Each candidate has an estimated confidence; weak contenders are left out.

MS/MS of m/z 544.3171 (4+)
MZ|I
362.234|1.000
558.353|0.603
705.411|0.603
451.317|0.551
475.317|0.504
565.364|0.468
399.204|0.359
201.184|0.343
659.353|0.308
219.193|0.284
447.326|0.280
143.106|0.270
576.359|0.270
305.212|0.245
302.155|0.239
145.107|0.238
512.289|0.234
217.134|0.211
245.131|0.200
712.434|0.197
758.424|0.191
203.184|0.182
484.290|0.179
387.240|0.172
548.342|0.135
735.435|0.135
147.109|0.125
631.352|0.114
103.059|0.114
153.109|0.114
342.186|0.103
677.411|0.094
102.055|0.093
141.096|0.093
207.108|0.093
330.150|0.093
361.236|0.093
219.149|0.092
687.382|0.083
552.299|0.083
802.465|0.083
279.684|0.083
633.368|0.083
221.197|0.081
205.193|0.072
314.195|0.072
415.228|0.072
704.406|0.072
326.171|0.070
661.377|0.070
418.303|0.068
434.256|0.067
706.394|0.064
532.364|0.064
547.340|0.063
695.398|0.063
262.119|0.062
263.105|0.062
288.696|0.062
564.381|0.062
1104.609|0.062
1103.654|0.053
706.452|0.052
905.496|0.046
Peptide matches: {"[iTRAQ8plex]-GITEPPFGIFVFNK[iTRAQ8plex]": "almost certain, 99%"}
PTMs: an iTRAQ 8-plex tag on the N-terminus and an iTRAQ 8-plex tag on K14
Molecular formula: C91[13C]14H160N22[15N]2O25
Monoisotopic mass: 2173.2397 Da
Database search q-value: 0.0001
Protein match: Desmoglein-2 (DSG2, Q14126)
Residues: 93-106
Precursor neutral mass: 2173.239 Da
Residues the ladder does not order: P6-V11
Fragment ions: imm(E) 102.055, int PF-CO 217.134, int PF 245.131, int FN 262.119, intact tag 305.212, b1 362.234, int PPFG 399.204, a2 447.326, y1 451.317, b2 475.317, int PPFGI 512.289, y2-NH3 548.342, b3-H2O 558.353, y2 565.364, b3 576.359, int PPFGIF 659.353, int PFGIFV 661.377, y3-NH3 695.398, b4 705.411, y3 712.434, y10++ 735.435, b5 802.465

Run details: Sample source (organism): Homo sapiens. The study examines how the proteome of the human lung adenocarcinoma cell line Calu-3 changes on SARS-CoV-2 infection. Infection was done with and without calpeptin, a cysteine protease inhibitor that acts on the viral protease Mpro and on host cathepsin L and calpain. Each sample was fractionated, apparently by cation exchange, and the fractions were analysed by LC-MS/MS. Proteolysis was carried out with trypsin. Source instrument: TripleTOF 5600.